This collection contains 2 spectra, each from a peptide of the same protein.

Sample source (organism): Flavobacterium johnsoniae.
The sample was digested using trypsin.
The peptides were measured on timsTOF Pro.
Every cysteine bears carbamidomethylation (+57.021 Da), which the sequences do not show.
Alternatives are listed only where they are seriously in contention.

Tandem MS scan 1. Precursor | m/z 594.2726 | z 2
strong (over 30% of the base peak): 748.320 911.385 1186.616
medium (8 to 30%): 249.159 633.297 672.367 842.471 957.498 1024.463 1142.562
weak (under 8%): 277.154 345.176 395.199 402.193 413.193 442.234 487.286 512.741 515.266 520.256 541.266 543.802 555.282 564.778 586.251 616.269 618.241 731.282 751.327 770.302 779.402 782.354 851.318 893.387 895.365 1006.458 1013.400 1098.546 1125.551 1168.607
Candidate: YIYDNENTR [high]
Interpreted peaks: 249.159 (a(2)); 277.154 (b(2)); 512.741 (y(8) 2+); 616.269 (y(5)-NH3); 633.297 (y(5)); 731.282 (y(6)-NH3); 748.320 (y(6)); 893.387 (y(7)-H2O); 911.385 (y(7)); 1006.458 (y(8)-H2O); 1024.463 (y(8))

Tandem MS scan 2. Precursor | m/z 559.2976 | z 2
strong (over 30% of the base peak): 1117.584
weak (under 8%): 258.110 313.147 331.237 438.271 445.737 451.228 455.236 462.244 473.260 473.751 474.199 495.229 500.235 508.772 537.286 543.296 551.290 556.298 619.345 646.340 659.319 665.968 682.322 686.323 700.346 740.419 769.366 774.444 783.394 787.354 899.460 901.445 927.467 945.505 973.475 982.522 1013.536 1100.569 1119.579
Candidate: TAGNKADEIAK [high]
Interpreted peaks: 331.237 (y(3)); 455.236 (b(5)-NH3); 473.260 (y(9) 2+); 508.772 (y(10) 2+); 543.296 (b(6)); 646.340 (y(6)); 769.366 (b(8)-H2O); 774.444 (y(7)); 787.354 (b(8)); 945.505 (y(9))

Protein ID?
Alpha-2-macroglobulin family protein (SAMN05444388_103406, A0A1M5LCA2).